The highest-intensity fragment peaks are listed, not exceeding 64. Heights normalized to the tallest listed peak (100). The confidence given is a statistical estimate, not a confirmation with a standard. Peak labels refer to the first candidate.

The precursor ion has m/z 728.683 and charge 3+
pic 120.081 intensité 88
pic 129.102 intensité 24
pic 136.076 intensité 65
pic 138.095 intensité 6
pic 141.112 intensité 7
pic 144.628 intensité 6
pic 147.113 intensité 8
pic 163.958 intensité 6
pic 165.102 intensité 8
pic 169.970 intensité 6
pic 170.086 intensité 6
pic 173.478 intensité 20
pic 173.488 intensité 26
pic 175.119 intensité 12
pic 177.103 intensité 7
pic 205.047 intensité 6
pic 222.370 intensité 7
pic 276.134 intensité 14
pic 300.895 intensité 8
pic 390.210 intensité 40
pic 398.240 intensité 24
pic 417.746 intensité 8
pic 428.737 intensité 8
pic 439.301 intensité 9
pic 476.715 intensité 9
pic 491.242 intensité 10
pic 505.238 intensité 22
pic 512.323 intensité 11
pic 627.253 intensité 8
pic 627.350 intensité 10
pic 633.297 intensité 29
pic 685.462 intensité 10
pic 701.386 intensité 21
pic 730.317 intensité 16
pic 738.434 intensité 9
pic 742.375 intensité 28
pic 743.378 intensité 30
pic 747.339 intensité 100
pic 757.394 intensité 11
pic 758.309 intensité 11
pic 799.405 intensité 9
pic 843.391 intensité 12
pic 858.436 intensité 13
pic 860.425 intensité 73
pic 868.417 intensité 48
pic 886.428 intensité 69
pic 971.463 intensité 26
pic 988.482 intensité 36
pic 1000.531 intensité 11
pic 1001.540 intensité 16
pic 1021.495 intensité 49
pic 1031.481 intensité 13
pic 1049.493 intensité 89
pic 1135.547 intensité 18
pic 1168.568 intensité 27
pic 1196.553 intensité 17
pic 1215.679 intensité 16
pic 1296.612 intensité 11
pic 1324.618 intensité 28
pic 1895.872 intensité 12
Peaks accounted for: 175.119 y1, 390.210 y4, 505.238 y5, 633.297 y6, 747.339 y7, 860.425 y8, 988.482 y9, 1135.547 y10, 512.323 b4, 627.350 b5, 742.375 b6, 886.428 b8, 1049.493 b9, 1196.553 b10, 1324.618 b11, 730.317 y7-NH3, 843.391 y8-NH3, 971.463 y9-NH3, 868.417 b8-H2O, 1031.481 b9-H2O, 858.436 a8, 1021.495 a9, 1168.568 a10, 276.134 internal-FQ, 120.081 Imm-F, 136.076 Imm-Y
Assignment: IRIEDDGSYFQINQDGGTR
Conf.: confident, 99%
Mods: none | Calculated mass: 2183.0243 Da | Backbone bonds with an ion: 12 of 18 | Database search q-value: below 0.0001 | Protein match: Cytosolic iron-sulfur assembly component 3 (CIAO3, Q9H6Q4) | Residues: 41-59 | Precursor neutral mass: 2183.027 Da | Order not fixed by the main ion series: I1-E4, G7-S8, G16-T18

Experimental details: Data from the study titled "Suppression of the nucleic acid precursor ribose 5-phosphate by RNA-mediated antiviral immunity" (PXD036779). Species of origin: Homo sapiens. The study asks how the antiviral kinase PKR changes host glucose metabolism, and proposes that it phosphorylates and inhibits ribose 5-phosphate isomerase A (RPIA). In this proteomics part, split-Venus-tagged RPIA was co-expressed in PKR-suppressed HEK293 cells with either wild-type PKR or kinase-dead PKR (K296R). Complexes were captured by GFP-Trap to map phosphorylated residues. Conditions of this sample: strain: HEK293 (PKR suppressed); material: cells; time: 48 h after transfection; extract: GFP-Trap pull-down, tryptic digest. Proteins were digested with trypsin. Run on Orbitrap Fusion.